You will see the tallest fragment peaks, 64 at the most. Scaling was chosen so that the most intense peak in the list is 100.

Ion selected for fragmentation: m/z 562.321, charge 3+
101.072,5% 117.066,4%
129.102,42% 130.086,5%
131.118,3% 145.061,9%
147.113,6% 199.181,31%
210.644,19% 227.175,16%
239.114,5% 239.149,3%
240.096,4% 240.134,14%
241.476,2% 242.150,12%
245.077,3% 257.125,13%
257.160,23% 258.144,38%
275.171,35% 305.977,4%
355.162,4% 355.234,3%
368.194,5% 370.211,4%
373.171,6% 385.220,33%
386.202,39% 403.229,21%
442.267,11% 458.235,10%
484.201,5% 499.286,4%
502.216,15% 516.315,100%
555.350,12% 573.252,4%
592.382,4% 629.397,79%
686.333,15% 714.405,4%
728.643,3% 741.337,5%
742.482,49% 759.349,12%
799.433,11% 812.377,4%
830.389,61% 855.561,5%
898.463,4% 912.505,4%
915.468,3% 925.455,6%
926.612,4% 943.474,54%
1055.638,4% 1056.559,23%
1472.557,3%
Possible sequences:
1. SGIDEKEALLILQQK | low, 50%
2. SGIDEKEALIILQQK | low, 50%
What each peak is, taking the likeliest candidate: 147.113 y1+ +K, 275.171 y2+ +Q, 403.229 y3+ +Q, 516.315 y4+ +L, 629.397 y5+ +I, 742.482 y6+ +L, 855.561 y7+ +L, 926.612 y8+ +A, 1055.638 y9+ +E, 592.382 y10++ +K, 714.405 y12++ +DE, 145.061 b2+ +SG, 258.144 b3+ +I, 373.171 b4+ +D, 502.216 b5+ +E, 759.349 b7+ +KE, 830.389 b8+ +A, 943.474 b9+ +L, 1056.559 b10+ +L, 129.102 y1-H2O+, 130.086 y1-NH3+, 257.160 y2-H2O+, 385.220 y3-H2O+, 386.202 y3-NH3+, 499.286 y4-NH3+, 240.134 b3-H2O+, 355.162 b4-H2O+, 484.201 b5-H2O+, 741.337 b7-H2O+, 812.377 b8-H2O+, 925.455 b9-H2O+, 117.066 a2+, 199.181 internal LL-CO, 227.175 internal LL, 242.150 internal LQ, 245.077 internal DE, 257.125 internal QQ, 355.234 internal ILQ, 370.211 internal LQQ, 442.267 internal KEAL, 101.072 imm Q

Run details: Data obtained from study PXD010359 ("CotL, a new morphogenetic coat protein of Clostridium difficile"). Taxon: Clostridioides difficile 630. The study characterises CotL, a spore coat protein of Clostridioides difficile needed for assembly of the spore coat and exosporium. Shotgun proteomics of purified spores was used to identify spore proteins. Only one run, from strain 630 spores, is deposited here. Spore protein pellets in 8 M urea/100 mM NH4HCO3, sonicated, reduced (TCEP), alkylated (iodoacetamide), digested with Lys-C then trypsin, C18 desalted; nLC-1000 coupled to Q Exactive HF, DDA. The sample: strain: 630; material: spores; extract: total spore proteins, urea 8 M. Proteolysis: trypsin. Acquisition details: instrument Q Exactive HF, fragmentation HCD.